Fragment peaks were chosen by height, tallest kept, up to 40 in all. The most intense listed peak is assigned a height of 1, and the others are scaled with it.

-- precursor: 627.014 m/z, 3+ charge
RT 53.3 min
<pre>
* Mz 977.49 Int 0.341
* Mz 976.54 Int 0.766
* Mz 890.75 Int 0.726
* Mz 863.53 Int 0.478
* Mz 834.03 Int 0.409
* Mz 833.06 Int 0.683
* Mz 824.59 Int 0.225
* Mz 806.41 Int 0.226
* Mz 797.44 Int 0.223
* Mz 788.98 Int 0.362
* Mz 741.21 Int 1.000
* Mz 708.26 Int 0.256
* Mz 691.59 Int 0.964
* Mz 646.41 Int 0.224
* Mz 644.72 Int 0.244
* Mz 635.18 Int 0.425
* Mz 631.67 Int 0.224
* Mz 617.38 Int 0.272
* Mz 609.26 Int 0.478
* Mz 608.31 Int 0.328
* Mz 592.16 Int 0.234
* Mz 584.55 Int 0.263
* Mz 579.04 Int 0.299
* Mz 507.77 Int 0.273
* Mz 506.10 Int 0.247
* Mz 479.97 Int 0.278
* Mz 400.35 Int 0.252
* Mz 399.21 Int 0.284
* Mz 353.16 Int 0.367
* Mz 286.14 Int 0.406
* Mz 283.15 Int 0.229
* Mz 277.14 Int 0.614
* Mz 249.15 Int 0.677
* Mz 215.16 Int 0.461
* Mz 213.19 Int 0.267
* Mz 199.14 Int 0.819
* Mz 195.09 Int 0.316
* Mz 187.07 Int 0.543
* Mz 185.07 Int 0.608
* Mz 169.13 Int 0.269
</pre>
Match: VDAIVLISHLGDDIDRK [almost certain, 99%]
Modified residues: none
Elemental formula: C82H139N23O27
Theoretical neutral mass: 1878.0211 Da
Bond coverage: 8 of 16
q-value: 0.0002
Protein: 5'-Nucleotidase domain protein (Ccel_2519, B8I682)
Taxon: Ruminiclostridium cellulolyticum
Neutral mass: 1878.020 Da
Peak identities: 187.07 = a2; 215.16 = b2; 286.14 = b3; 399.21 = b4; 617.38 = b12^2; 635.18 = y11^2; 646.41 = y5; 691.59 = y12^2; 741.21 = y13^2; 788.98 = b15^2; 797.44 = y14^2; 833.06 = y15^2; 890.75 = y16^2

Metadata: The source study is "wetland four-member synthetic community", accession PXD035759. Sample details: organism: Ruminiclostridium cellulolyticum + Desulfovibrio vulgaris + Methanospirillum hungatei + Methanosaeta concilii; strain: H10 + Hildenborough + JF-1 + GP6; material: cells (quad-culture cell pellet); medium: modified VM medium with 10 g/L cellulose. The peptides result from digestion with trypsin. Tandem mass spectra were obtained on LTQ Orbitrap Elite by means of HCD fragmentation. MS2 resolution: low (0.5 m/z tolerance).